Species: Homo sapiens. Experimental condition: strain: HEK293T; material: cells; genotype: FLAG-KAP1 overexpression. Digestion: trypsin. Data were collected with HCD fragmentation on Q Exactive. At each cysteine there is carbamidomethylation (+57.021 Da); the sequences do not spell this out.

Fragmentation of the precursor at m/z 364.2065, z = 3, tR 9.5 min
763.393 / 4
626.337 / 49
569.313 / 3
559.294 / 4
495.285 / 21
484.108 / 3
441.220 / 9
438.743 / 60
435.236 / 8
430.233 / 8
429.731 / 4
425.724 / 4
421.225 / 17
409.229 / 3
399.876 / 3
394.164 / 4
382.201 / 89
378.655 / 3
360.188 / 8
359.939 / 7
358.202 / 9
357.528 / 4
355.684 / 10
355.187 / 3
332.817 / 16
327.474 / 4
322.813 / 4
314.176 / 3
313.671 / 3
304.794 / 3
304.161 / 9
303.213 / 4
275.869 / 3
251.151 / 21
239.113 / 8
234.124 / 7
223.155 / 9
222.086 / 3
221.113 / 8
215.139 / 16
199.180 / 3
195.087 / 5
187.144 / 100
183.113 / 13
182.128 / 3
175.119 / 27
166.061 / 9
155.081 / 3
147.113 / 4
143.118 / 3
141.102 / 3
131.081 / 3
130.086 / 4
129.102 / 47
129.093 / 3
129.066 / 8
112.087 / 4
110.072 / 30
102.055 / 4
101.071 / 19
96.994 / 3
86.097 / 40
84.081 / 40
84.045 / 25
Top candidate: TLLHGKHER - good
PTMs: none | Formula: C47H79N17O13 | Theoretical neutral mass: 1089.6043 Da | Bond coverage: 8 of 8 | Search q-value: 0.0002 | Protein's organism: Homo sapiens | Residues whose order the peaks leave open: none
Assignments:
763.393 / 4 y6
626.337 / 49 y5
569.313 / 3 y4
559.294 / 4 ?
495.285 / 21 y8^2
484.108 / 3 ?
441.220 / 9 y3
438.743 / 60 y7^2
435.236 / 8 ?
430.233 / 8 y7-17^2
429.731 / 4 ?
425.724 / 4 ?
421.225 / 17 ?
409.229 / 3 ?
399.876 / 3 ?
394.164 / 4 ?
382.201 / 89 y6^2
378.655 / 3 ?
360.188 / 8 ?
359.939 / 7 ?
358.202 / 9 precursor-18^3
357.528 / 4 ?
355.684 / 10 ?
355.187 / 3 ?
332.817 / 16 ?
327.474 / 4 ?
322.813 / 4 ?
314.176 / 3 ?
313.671 / 3 y5^2
304.794 / 3 ?
304.161 / 9 y2
303.213 / 4 ?
275.869 / 3 ?
251.151 / 21 internal LH
239.113 / 8 ?
234.124 / 7 ?
223.155 / 9 internal LH-28
222.086 / 3 ?
221.113 / 8 y3^2
215.139 / 16 b2
199.180 / 3 ?
195.087 / 5 internal HG
187.144 / 100 a2
183.113 / 13 ?
182.128 / 3 ?
175.119 / 27 y1
166.061 / 9 ?
155.081 / 3 ?
147.113 / 4 ?
143.118 / 3 ?
141.102 / 3 ?
131.081 / 3 ?
130.086 / 4 ?
129.102 / 47 ?
129.093 / 3 ?
129.066 / 8 ?
112.087 / 4 R-17 immonium
110.072 / 30 H immonium
102.055 / 4 E immonium
101.071 / 19 ?
96.994 / 3 ?
86.097 / 40 L/I immonium
84.081 / 40 K-17 immonium
84.045 / 25 E-18 immonium